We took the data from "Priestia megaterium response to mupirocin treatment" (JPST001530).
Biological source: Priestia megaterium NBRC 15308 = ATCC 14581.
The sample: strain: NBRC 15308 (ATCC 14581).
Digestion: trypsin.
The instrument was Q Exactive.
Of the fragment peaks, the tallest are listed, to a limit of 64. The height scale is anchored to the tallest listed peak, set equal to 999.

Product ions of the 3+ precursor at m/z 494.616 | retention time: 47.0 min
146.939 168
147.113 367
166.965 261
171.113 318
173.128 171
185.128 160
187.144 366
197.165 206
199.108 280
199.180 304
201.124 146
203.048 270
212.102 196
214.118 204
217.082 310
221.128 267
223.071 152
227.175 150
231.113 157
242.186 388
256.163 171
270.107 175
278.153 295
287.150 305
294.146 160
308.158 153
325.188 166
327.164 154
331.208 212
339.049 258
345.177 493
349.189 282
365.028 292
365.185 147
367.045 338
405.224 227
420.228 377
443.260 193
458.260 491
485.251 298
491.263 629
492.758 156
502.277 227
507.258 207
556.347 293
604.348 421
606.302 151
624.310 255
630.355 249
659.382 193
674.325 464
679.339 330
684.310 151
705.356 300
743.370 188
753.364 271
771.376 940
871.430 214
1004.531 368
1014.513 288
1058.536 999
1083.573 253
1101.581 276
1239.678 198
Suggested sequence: SAILLAGLHAEGTTK
Chance of being right: 90%
Could also be: none
Mods: none | Calculated monoisotopic mass: 1480.8249 Da | Explained intensity: 5% | Cleavages seen: 4 of 14 | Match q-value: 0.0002 | From protein: 3-phosphoshikimate 1-carboxyvinyltransferase (aroA, A0A0B6AIK1) | Protein positions: 173-187 | Organism: Priestia megaterium | Neutral mass: 1480.826 Da | Order taken from the database: S1-L5, A6-L8, A10-T14
Peak identities: [(147.11, "y1"), (492.76, "y10(2+)"), (606.30, "y6"), (743.37, "y7")]